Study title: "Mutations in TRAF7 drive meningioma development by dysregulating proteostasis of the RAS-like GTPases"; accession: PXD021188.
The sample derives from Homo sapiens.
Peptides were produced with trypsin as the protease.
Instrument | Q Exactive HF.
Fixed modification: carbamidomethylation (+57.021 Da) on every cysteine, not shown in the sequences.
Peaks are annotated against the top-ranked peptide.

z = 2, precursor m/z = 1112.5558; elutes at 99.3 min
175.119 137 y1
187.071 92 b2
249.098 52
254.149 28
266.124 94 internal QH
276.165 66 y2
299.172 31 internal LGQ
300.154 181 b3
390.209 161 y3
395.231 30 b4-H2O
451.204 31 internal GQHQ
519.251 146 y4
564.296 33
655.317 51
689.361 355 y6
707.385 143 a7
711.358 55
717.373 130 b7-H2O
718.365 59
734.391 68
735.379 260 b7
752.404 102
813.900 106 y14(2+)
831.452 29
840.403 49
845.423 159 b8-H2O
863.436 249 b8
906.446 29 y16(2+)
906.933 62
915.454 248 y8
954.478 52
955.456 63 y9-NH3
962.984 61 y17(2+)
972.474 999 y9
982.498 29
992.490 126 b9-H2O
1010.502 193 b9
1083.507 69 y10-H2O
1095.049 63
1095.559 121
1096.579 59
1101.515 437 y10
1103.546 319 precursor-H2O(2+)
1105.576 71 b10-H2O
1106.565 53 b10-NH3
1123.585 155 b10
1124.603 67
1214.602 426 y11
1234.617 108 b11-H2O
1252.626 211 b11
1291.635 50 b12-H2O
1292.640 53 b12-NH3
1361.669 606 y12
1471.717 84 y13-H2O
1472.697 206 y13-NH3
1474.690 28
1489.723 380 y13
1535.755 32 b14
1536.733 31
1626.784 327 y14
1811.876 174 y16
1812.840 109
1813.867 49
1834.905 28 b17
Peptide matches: {"EGILGQHQFLEGPEGIENTR": "99%"}
Modifications: none
Monoisotopic mass: 2223.0920 Da
Bonds covered: 15 of 19
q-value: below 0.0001
Observed mass: 2223.097 Da